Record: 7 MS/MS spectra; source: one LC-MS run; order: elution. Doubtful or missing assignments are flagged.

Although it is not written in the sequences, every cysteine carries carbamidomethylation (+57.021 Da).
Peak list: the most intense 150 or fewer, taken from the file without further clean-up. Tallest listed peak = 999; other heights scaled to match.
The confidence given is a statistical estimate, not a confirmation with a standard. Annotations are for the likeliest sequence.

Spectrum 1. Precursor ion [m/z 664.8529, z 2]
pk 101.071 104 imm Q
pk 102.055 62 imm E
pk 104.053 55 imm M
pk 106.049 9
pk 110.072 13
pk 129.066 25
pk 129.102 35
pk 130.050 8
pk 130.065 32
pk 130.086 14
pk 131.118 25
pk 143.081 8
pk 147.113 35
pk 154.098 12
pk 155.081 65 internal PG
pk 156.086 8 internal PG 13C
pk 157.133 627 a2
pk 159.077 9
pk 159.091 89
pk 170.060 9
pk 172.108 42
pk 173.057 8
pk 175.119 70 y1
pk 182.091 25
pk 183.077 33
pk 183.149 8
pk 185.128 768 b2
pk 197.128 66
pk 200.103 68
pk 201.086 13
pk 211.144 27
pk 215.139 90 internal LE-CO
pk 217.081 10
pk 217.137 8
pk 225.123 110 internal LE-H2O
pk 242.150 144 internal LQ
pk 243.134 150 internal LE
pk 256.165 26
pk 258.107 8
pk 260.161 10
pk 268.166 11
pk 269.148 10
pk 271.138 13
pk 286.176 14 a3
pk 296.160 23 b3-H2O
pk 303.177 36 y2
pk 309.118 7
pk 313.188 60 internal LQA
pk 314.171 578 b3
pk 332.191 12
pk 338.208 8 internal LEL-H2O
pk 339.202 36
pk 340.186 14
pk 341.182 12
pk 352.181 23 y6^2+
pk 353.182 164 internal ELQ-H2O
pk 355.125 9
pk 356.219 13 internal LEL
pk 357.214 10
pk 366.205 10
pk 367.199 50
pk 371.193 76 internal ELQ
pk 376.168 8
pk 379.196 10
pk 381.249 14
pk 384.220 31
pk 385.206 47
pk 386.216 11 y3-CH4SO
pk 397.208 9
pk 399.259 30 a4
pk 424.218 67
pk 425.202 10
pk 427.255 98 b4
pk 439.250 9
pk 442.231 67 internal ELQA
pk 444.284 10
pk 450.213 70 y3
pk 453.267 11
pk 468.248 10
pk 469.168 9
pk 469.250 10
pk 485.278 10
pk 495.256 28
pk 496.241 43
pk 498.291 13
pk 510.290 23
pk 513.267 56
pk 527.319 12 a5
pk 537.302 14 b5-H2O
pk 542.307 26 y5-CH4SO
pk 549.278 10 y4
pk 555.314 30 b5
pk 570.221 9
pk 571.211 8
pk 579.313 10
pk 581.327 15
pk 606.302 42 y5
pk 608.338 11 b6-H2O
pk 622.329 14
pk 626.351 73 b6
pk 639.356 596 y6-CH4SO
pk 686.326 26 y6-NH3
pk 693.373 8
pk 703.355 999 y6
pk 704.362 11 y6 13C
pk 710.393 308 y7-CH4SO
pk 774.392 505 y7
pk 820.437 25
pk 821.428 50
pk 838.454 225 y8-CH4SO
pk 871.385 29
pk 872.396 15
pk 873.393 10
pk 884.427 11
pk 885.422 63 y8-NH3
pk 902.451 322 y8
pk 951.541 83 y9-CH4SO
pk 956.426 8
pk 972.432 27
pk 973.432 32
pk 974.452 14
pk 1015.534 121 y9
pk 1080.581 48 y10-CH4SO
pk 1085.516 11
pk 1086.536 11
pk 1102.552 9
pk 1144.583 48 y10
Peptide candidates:
1. ALELQAPGVM(+15.99)QR (0.99)
Calculated mass: 1327.6918 Da
Likely interfering peptide: QAGDDTWMLTGTDEHGQK, charge 3, m/z 663.96; its peaks: y1 147.11, b2 200.10, y3 332.19, y4 469.25, y8 871.39, y9 972.43, y10 1085.52

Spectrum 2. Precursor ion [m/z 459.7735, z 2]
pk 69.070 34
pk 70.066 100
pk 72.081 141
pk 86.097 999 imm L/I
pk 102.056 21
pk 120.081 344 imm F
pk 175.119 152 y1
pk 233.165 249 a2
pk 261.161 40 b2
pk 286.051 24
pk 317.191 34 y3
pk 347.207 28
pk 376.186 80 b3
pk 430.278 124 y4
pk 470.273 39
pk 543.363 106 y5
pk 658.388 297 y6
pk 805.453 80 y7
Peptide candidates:
1. IFDLLAAR (0.50)
2. IFDILAAR (0.50)
The sequence fits with Ile and with Leu.

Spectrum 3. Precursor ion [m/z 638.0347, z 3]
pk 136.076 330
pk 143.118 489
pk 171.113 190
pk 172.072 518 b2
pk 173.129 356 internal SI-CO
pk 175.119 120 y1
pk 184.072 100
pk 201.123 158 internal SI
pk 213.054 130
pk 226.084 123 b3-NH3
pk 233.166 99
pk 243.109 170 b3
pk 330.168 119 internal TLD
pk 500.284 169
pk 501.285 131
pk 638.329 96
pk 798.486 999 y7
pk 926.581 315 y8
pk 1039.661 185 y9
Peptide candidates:
1. NGATTLDSILKPVLQSVR (0.45)
2. NGATTLDSIIKPVLQSVR (0.45)
The sequence fits with Ile and with Leu.

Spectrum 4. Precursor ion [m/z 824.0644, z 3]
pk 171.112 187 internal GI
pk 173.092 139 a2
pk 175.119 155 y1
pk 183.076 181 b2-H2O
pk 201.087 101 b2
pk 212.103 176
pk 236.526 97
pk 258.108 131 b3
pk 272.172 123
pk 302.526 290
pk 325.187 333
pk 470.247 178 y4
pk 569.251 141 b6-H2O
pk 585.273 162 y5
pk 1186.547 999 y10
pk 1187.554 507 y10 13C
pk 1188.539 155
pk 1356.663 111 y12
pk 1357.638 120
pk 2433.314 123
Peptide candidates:
1. EAGIDTAVDELGLPDEFIDHASR (0.90)
Calculated mass: 2469.1660 Da

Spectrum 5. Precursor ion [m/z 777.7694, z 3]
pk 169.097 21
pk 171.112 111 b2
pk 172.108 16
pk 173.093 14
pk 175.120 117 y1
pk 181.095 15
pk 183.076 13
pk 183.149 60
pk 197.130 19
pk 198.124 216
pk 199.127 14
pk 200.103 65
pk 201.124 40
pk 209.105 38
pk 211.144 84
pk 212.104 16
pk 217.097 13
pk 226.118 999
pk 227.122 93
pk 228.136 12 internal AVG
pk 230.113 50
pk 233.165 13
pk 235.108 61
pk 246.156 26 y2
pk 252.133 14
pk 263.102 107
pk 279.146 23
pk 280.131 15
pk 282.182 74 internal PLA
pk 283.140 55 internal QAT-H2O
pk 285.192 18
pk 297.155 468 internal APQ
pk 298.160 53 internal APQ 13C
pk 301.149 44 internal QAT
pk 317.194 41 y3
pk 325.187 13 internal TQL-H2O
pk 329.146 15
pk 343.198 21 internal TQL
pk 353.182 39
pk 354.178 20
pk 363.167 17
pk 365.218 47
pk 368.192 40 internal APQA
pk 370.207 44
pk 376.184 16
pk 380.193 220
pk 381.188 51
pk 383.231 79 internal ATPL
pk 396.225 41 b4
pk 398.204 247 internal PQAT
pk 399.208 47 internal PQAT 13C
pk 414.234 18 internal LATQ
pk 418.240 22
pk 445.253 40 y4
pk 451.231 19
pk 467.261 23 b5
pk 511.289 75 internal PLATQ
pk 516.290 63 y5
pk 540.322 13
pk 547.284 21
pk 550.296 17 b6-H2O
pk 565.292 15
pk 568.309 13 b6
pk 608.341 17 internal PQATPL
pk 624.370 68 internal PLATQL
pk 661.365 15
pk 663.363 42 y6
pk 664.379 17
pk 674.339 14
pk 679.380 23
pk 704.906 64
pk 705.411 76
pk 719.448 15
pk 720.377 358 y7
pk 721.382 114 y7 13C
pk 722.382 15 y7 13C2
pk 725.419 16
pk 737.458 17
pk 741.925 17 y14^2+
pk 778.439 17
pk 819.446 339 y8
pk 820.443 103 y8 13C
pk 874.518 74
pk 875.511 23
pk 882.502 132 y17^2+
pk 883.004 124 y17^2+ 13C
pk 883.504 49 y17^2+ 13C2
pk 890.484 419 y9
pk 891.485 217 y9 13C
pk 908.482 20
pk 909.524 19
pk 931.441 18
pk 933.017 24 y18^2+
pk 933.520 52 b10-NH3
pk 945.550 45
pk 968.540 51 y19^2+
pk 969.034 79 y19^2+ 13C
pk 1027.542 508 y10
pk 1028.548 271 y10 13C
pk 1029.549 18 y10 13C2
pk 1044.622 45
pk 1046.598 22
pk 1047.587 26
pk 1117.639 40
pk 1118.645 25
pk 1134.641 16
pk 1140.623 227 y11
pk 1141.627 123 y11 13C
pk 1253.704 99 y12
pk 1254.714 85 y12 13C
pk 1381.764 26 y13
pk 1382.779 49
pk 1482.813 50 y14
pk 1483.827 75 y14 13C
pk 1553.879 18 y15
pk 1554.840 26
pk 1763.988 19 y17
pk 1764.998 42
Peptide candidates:
1. VAPQATPLATQLLHAVGFAQAAR (0.99)
Calculated mass: 2330.2859 Da

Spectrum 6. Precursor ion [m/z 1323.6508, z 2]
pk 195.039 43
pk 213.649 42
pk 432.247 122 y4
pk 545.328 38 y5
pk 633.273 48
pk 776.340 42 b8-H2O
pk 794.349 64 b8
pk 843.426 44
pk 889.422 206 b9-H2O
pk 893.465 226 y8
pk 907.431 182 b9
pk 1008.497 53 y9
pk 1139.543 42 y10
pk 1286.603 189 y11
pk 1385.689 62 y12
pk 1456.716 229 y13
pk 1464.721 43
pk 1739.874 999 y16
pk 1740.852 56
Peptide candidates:
1. VGTFGGM(+15.99)QIPSVAVFMDGYQLGVEK (0.90)
Calculated mass: 2645.2869 Da

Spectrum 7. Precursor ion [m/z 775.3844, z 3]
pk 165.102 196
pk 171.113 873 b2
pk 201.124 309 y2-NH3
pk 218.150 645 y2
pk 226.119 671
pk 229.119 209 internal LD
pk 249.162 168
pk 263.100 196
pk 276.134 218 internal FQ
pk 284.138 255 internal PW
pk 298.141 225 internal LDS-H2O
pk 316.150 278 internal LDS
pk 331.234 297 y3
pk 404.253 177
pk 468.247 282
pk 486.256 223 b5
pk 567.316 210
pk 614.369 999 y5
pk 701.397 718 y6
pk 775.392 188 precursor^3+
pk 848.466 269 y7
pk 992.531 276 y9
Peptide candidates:
1. AVLDSLVFQEDDGSFSPWLAK (0.90)
Calculated mass: 2323.1372 Da

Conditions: Species of origin: Microbacterium sp. Digestion enzyme: trypsin. Spectra were acquired on Q Exactive HF.